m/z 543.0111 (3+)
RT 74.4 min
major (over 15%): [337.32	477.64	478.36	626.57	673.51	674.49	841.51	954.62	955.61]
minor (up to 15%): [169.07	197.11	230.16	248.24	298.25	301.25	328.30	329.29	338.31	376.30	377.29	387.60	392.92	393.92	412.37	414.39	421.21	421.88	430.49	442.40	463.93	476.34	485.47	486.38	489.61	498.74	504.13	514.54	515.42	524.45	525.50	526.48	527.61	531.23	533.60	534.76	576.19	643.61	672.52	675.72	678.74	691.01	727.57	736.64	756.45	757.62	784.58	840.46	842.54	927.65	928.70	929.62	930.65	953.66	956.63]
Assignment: [+229.1629]-QLLEAGIPVTK[+229.1629]
Conf.: very strong
Modified residues: a TMT 6/10/11-plex tag on the N-terminus and a TMT 6/10/11-plex tag on K11
Chemical formula: C69[13C]8H133N15[15N]2O20
Theoretical neutral mass: 1626.0122 Da
Bonds covered: 5 of 10
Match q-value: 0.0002
Residues whose order the peaks leave open: Q1-G6
Assigned peaks: 337.32: y4++ | 376.30: y1+ | 377.29: y1+ M+1 | 421.21: b6++ | 477.64: b7++ | 526.48: b8++ | 576.19: b9++ | 626.57: b10++ or y10-H2O++ | 673.51: y4+ | 674.49: y4+ M+1 | 841.51: b6+ | 842.54: b6+ M+1 | 954.62: b7+ | 955.61: b7+ M+1

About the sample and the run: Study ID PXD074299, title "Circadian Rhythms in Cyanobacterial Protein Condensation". Derived from Synechococcus elongatus PCC 7942 = FACHB-805. Sample details: strain: PCC 7942; time: dusk; extract: insoluble pellet fraction. Proteins were proteolysed with trypsin. Instrument: Orbitrap Fusion Lumos, CID. Fragment masses are of low resolution, good to about 0.5 m/z.